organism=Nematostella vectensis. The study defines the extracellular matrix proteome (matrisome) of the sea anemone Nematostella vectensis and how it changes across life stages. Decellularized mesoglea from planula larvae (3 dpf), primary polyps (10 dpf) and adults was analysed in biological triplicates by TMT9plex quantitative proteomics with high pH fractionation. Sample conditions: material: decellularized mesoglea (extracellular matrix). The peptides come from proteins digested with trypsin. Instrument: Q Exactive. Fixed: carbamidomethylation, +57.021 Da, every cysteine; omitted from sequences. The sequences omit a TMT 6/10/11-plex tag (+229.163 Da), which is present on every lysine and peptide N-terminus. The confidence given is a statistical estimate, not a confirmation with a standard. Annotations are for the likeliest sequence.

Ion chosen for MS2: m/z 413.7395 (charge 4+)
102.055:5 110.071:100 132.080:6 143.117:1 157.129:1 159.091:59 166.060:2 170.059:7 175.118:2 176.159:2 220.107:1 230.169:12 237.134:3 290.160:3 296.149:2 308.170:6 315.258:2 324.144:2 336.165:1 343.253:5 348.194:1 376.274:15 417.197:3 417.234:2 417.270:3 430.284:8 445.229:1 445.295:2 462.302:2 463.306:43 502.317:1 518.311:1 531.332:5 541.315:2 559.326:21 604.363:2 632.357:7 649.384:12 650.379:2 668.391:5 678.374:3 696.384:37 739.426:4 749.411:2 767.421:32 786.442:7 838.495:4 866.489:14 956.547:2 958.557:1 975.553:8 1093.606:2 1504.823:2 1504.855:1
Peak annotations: [(376.274, "y1 +K"), (463.306, "y2 +S"), (649.384, "y3 +W"), (786.442, "y4 +H"), (956.547, "y6 +AV"), (1093.606, "y7 +H"), (343.253, "b1 +I"), (430.284, "b2 +S"), (559.326, "b3 +E"), (696.384, "b4 +H"), (767.421, "b5 +A"), (866.489, "b6 +V"), (445.295, "y2-H2O"), (632.357, "y3-NH3"), (541.315, "b3-H2O"), (678.374, "b4-H2O"), (749.411, "b5-H2O"), (315.258, "a1"), (531.332, "a3"), (668.391, "a4"), (739.426, "a5"), (838.495, "a6"), (237.134, "VH internal"), (296.149, "HW-CO internal"), (308.170, "HAV internal"), (324.144, "HW internal"), (445.229, "HAVH internal"), (102.055, "immonium E"), (110.071, "immonium H"), (159.091, "immonium W"), (230.169, "cleaved tag")]
Rank 1: ISEHAVHWSK
Posterior probability: 99%
PTMs: only the fixed ones | Calculated mass: 1650.9248 Da | Mass error: +2.5 ppm | Backbone bonds with an ion: 9 of 9 | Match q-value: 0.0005 | Observed mass: 1650.929 Da | Stretches of unproven order: none